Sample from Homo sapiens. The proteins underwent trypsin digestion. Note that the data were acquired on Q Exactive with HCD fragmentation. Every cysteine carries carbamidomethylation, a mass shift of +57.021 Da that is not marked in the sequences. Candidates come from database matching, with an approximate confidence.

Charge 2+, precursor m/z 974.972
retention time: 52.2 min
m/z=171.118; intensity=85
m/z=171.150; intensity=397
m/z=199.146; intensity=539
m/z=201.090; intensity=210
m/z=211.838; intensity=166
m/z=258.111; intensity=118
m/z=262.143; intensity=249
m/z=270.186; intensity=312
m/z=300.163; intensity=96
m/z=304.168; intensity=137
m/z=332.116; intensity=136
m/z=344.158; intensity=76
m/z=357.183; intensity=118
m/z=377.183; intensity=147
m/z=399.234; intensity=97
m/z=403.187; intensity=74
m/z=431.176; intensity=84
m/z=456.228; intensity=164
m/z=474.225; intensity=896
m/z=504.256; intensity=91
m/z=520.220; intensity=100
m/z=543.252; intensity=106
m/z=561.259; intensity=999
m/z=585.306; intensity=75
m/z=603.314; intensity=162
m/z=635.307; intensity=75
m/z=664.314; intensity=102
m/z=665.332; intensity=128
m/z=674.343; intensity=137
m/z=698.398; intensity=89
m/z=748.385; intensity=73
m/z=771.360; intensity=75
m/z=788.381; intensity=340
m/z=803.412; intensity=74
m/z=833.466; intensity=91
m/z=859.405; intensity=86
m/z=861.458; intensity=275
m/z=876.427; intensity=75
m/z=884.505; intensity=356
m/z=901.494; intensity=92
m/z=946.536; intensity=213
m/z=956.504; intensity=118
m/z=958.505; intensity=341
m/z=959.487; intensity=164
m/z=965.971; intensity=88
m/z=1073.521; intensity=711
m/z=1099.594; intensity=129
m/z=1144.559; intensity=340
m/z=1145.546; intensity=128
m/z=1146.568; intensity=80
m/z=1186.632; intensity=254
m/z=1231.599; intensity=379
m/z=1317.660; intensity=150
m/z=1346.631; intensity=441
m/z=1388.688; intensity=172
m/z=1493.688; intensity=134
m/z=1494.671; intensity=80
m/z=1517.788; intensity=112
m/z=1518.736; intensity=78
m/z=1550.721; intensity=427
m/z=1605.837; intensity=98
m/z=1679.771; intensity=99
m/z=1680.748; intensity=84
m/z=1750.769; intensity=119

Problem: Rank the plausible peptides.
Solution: {"VVAEGFDSAN(deam)GINISPDDK": "fairly confident, 95%"}

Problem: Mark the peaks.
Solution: 171.150: a2 | 199.146: b2 | 201.090: AE internal | 258.111: AEG internal | 262.143: y2 | 270.186: b3 | 357.183: VAEG internal | 399.234: b4 | 474.225: y4 | 543.252: y5-H2O | 561.259: y5 | 585.306: b6-H2O | 603.314: b6 | 674.343: y6 | 771.360: y7-NH3 | 788.381: y7 | 876.427: b9 | 958.505: y9 | 965.971: precursor-H2O++ | 1073.521: y10 | 1144.559: y11 | 1231.599: y12 | 1346.631: y13 | 1388.688: b14 | 1493.688: y14 | 1550.721: y15 | 1679.771: y16 | 1750.769: y17

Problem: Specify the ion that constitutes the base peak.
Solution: m/z 561.259 is due to y5, that is, the last 5 residues (SPDDK), charge 1+.

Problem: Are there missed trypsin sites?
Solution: No site was missed.

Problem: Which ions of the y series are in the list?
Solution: y2, y4, y5, y6, y7, y9, y10, y11, y12, y13, y14, y15, y16 and y17.

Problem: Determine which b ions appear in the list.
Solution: b2, b3, b4, b6, b9 and b14.